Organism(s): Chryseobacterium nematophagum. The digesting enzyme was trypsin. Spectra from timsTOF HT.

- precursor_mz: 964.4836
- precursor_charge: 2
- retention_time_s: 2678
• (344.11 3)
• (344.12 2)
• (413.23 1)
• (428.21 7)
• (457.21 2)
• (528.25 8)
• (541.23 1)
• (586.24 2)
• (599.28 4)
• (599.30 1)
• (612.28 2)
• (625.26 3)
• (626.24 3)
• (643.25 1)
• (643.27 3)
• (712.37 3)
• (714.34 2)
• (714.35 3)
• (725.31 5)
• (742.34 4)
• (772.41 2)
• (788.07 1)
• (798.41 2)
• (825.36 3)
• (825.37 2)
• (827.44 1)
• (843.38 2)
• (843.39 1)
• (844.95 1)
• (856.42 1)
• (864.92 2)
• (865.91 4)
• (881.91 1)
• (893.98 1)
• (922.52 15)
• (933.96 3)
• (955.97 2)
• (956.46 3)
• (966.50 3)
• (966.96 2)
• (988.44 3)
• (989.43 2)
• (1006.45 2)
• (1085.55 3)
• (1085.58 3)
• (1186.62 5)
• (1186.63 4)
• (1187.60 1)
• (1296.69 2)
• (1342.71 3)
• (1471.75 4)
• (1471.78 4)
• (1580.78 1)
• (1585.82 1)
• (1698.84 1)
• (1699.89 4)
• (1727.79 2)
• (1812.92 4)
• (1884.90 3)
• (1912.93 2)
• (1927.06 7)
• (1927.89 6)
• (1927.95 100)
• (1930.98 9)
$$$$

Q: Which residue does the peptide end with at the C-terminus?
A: The residue is arginine (R).

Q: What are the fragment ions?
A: [(1927.95, "precursor"), (922.52, "y(8)"), (528.25, "y(4)"), (1186.62, "y(10)"), (725.31, "b(8)-NH3"), (742.34, "b(8)"), (599.28, "y(5)"), (1471.75, "y(13)"), (1812.92, "y(17)"), (988.44, "b(10)-H2O"), (712.37, "y(6)"), (626.24, "b(7)-NH3"), (714.35, "a(8)"), (1342.71, "y(12)"), (1085.58, "y(9)"), (625.26, "b(7)-H2O"), (643.27, "b(7)"), (843.38, "b(9)"), (344.12, "b(4)"), (955.97, "precursor-NH3++"), (457.21, "b(5)"), (586.24, "b(6)"), (825.37, "b(9)-H2O"), (1006.45, "b(10)"), (989.43, "b(10)-NH3"), (413.23, "y(3)")]

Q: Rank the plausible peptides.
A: DNGGIEGVTYPLLADTHR - 99%